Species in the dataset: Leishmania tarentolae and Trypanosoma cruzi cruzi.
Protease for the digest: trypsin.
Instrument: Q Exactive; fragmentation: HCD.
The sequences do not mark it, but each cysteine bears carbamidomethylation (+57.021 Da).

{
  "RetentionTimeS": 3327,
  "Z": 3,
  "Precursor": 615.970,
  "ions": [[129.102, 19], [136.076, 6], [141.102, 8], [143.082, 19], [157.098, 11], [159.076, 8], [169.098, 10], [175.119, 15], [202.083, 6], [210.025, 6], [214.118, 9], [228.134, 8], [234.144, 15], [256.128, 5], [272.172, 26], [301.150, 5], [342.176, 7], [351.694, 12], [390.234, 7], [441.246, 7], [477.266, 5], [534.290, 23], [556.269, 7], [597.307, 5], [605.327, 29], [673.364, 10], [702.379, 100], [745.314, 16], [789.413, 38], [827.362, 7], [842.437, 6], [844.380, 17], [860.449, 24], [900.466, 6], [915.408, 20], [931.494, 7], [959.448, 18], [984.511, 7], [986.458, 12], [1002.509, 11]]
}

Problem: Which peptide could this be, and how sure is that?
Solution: AGVNSGSDGVAAASPAGSGVSK
Reliability: high, 99%

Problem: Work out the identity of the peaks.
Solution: 129.102 -> y1-H2O; 141.102 -> int(PA-CO); 143.082 -> int(AA); 157.098 -> int(GV); 159.076 -> int(AS); 169.098 -> int(PA); 202.083 -> int(NS); 214.118 -> int(VN); 228.134 -> b3; 234.144 -> y2; 256.128 -> int(ASP); 301.150 -> int(VNS); 342.176 -> b4; 351.694 -> y8++; 390.234 -> y4; 477.266 -> y5; 534.290 -> y6; 605.327 -> y7; 702.379 -> y8; 745.314 -> b9; 789.413 -> y9; 827.362 -> b10-NH3; 842.437 -> y10-H2O; 844.380 -> b10; 860.449 -> y10; 915.408 -> b11; 931.494 -> y11; 984.511 -> y12-H2O; 986.458 -> b12; 1002.509 -> y12